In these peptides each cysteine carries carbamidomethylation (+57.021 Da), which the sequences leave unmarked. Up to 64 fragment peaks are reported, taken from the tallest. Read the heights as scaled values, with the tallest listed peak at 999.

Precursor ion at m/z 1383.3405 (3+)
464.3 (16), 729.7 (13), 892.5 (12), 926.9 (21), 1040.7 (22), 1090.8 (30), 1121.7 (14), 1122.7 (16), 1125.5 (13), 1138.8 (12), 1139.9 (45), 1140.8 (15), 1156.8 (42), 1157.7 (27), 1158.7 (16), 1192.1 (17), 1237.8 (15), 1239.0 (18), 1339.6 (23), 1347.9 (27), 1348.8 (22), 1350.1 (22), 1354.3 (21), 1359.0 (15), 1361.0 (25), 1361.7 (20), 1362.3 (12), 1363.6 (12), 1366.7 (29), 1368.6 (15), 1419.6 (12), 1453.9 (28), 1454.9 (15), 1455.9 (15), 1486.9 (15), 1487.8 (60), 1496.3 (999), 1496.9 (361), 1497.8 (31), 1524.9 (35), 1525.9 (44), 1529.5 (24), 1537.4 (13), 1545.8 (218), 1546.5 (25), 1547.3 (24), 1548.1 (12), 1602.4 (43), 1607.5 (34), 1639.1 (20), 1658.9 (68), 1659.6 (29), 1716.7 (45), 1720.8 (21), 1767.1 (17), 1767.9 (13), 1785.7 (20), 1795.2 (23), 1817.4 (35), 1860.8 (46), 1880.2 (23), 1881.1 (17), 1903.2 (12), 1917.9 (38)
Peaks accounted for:
- 1090.8: y11+
- 1366.7: y13+
- 1453.9: y14+
- 1524.9: y15+
- 1496.3: y29++
- 1545.8: y30++
- 1602.4: y31++
- 1658.9: y32++
- 1716.7: y33++
- 1817.4: y35++
- 1860.8: y36++
- 1917.9: y37++
- 1156.8: b11+
- 1347.9: b26++
- 1529.5: b29++
- 1607.5: b31++
- 1040.7: b10-NH3+
- 1157.7: b11+ iso1
- 1454.9: y14+ iso1
First choice: ANQNSSNDLLVPGAAQAIDQ(deam)MKLEIASEFGVNLGADTTSR via the M+1 peak (0.30) / ANQNSSN(deam)DLLVPGAAQAIDQ(deam)MKLEIASEFGVNLGADTTSR (0.20) / ANQNSSN(deam)DLLVPGAAQAIDQMKLEIASEFGVN(deam)LGADTTSR (0.15) / ANQNSSN(deam)DLLVPGAAQ(deam)AIDQMKLEIASEFGVNLGADTTSR (0.05)

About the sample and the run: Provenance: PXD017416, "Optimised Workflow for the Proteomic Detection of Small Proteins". The sample originates from Bacillus subtilis subsp. subtilis str. 168. Experimental condition: strain: 168 trp+; material: cells (intracellular proteins); extract: Arg-C digest; method: LTQ Orbitrap Elite, CID. For these spectra the fragmentation method was CID. Low-resolution MS/MS; allow 0.5 m/z on fragment masses.